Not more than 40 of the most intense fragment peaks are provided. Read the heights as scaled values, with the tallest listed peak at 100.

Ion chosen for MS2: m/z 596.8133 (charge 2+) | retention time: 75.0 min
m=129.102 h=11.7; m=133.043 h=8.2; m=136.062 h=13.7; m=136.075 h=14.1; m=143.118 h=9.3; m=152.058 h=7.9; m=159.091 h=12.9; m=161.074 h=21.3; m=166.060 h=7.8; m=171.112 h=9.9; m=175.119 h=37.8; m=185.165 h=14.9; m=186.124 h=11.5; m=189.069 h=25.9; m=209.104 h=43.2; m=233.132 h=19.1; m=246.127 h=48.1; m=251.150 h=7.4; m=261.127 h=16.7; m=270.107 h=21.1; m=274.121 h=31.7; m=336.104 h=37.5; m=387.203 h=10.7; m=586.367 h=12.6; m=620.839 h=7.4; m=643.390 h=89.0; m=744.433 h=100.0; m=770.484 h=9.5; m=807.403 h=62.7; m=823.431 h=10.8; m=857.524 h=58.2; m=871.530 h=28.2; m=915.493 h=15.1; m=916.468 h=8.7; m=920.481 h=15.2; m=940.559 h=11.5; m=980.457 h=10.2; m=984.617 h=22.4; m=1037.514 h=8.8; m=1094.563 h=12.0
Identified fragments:
- 175.119: y1
- 586.367: y6
- 643.390: y7
- 744.433: y8
- 857.524: y9
- 189.069: b2
- 336.104: b3
- 940.559: y10-CH4SO
- 161.074: a2
- 233.132: M[+15.9949]L-CO internal
- 261.127: M[+15.9949]L internal
Peptide matches: {"GMM[+15.9949]LTGGGALLR": "almost certain"}
Modifications: oxidation on M3
Elemental formula: C49H89N15O15S2
Calculated mass: 1191.6104 Da
Error: +1.4 ppm
Cleavages seen: 6 of 11
Source protein: Cell shape-determining protein MreB (mreB, Q1LSD9)
Location: 291-302
Organism: Cupriavidus metallidurans
Neutral mass: 1191.612 Da
Order not fixed by the main ion series: G1-M2, G7-L11

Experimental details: The sample comes from Cupriavidus metallidurans CH34. Cupriavidus metallidurans CH34 and its plasmid-free derivative AE104 were challenged with a toxic metal mix or starved of metals with EDTA and compared with untreated controls. Label-free bottom-up proteomics measured the proteome changes after 3 hours (1.5 cell duplications), in soluble and membrane fractions. The protease used was trypsin. Fragment spectra were generated by HCD and measured on Orbitrap Exploris 480.